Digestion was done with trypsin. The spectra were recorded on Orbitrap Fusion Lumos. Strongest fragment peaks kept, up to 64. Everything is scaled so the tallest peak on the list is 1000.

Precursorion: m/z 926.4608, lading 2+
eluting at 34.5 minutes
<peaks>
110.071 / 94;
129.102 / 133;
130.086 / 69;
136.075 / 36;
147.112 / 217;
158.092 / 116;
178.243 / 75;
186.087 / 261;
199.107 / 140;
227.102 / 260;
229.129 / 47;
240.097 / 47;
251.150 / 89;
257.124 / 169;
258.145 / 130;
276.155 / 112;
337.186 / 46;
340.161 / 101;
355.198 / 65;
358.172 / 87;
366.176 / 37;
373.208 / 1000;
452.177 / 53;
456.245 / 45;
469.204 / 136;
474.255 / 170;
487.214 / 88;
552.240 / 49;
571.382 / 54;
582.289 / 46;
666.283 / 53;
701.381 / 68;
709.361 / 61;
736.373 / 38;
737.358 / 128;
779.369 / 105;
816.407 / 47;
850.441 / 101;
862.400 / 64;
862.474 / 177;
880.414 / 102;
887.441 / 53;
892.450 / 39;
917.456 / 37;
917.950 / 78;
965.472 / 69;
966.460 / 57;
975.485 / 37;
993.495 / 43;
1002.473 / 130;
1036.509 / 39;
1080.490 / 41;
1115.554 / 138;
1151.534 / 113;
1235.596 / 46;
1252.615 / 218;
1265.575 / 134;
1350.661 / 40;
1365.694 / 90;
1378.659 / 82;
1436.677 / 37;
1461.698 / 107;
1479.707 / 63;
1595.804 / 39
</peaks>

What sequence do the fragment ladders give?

For the precursor at m/z 926.4608 in charge state 2+, the neutral mass is 1850.907 Da.

y series | from C-terminus | start H2O + H+ (19.018):
y1 147.112: +128.094 = K
y2 276.155: +129.043 = E
y3 373.208: +97.053 = P
y4 474.255: +101.047 = T
y6 701.381: +227.126 = a gap, perhaps A + R, or L/I + N, or Q + V
y7 816.407: +115.026 = D
y8 887.441: +71.034 = A
y9 1002.473: +115.032 = D
y10 1115.554: +113.081 = L/I
y11 1252.615: +137.061 = H
y12 1365.694: +113.079 = L/I
What is left from the last y ion to MH+: 486.22 = an unread stretch

b ions, from the N-terminus, starting at a proton (1.007):
b2 186.087: +185.080 = a gap, perhaps A + N, or G + Q
b3 257.124: +71.037 = A
b4 358.172: +101.048 = T
b5 487.214: +129.042 = maybe E
b7 737.358: +250.144 = a gap, perhaps H + L/I
b8 850.441: +113.083 = L/I
b9 965.472: +115.031 = D
b10 1036.509: +71.037 = A
b11 1151.534: +115.025 = D
b12 1265.575: +114.041 = N
b13 1378.659: +113.084 = L/I
b14 1479.707: +101.048 = T
The gap from the last b ion to the whole peptide (MH+, less water) is 354.20, which corresponds to an unread stretch

Putting the steps together: {185.080}AT{129.042}LHLDADNLTPEK. This is not a full sequence. L stands for leucine or isoleucine, which have the same mass.

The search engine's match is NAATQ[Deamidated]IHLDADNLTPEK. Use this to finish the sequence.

- NA: calculated 185.080, observed 185.080
- Q[Deamidated]: calculated 129.043, observed 129.042
The whole peptide comes to 1850.901 Da, against 1850.907 measured.

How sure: 0.99
Peak labels: 110.07 (immonium H); 129.10 (y1-H2O); 130.09 (y1-NH3); 147.11 (y1); 158.09 (a2); 186.09 (b2); 199.11 (int. TP); 227.10 (int. PE); 229.13 (a3); 240.10 (b3-NH3); 251.15 (int. IH); 257.12 (b3); 258.15 (y2-H2O); 276.16 (y2); 340.16 (b4-H2O); 355.20 (y3-H2O); 358.17 (b4); 366.18 (int. HLD); 373.21 (y3); 456.25 (y4-H2O); 469.20 (b5-H2O); 474.26 (y4); 487.21 (b5); 582.29 (b6-H2O); 701.38 (y6); 709.36 (a7); 737.36 (b7); 816.41 (y7); 850.44 (b8); 887.44 (y8); 917.46 (p-H2O++); 917.95 (p-NH3++); 965.47 (b9); 1002.47 (y9); 1036.51 (b10); 1115.55 (y10); 1151.53 (b11); 1235.60 (y11-NH3); 1252.62 (y11); 1265.58 (b12); 1350.66 (a13); 1365.69 (y12); 1378.66 (b13); 1461.70 (b14-H2O); 1479.71 (b14)